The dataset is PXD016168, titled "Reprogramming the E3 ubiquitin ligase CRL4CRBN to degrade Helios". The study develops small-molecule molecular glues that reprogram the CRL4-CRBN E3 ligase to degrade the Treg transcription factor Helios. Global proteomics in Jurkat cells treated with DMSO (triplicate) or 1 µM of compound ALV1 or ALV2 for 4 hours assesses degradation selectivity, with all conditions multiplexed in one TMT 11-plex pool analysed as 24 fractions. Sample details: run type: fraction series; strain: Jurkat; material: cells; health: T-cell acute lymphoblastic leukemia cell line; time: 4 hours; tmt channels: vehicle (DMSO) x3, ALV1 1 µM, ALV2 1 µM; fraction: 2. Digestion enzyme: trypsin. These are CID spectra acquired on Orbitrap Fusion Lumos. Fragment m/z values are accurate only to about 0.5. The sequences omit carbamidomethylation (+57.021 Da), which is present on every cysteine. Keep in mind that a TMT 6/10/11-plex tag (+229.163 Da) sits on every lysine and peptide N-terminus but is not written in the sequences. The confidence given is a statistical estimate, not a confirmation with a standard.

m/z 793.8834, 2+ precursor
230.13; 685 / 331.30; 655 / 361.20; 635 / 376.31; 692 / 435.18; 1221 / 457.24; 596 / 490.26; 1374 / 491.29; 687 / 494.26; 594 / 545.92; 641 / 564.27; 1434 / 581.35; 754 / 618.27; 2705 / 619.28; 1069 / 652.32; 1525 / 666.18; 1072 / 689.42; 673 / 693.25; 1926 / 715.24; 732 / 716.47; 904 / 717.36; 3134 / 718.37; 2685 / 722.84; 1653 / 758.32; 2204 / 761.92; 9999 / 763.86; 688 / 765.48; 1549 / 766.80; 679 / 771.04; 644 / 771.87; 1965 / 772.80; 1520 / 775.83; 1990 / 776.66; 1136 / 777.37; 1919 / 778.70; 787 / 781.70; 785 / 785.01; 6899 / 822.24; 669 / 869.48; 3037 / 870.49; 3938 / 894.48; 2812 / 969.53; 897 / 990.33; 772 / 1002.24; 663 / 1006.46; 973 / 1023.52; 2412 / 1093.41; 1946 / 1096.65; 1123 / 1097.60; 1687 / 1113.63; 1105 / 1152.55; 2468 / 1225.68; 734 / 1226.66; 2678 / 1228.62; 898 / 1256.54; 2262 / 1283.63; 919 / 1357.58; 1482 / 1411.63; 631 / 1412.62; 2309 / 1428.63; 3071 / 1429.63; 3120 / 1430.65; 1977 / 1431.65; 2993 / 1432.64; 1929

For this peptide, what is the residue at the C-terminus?
R (arginine).

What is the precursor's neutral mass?
From (m/z − 1.00728) × 2 we get 1585.752 Da.

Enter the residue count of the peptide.
It has 11 residues.

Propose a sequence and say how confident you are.
TYSALEEEMER (confident, 99%)

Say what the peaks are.
b1 331.30 | y3 435.18 | b2 494.26 | y4 564.27 | b3 581.35 | b4 652.32 | y5 693.25 | b5 765.48 | p-H2O++ 785.01 | y6 822.24 | b6 894.48 | y8 1006.46 | b7 1023.52 | y9 1093.41 | b8 1152.55 | y10 1256.54 | b9 1283.63 | b10 1412.62

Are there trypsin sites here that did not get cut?
No missed cleavages.

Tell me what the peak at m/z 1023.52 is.
At m/z 1023.52 the ion is b7, which denotes the first 7 residues (TYSALEE), charge 1+.

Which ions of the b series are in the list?
b1, b2, b3, b4, b5, b6, b7, b8, b9 and b10.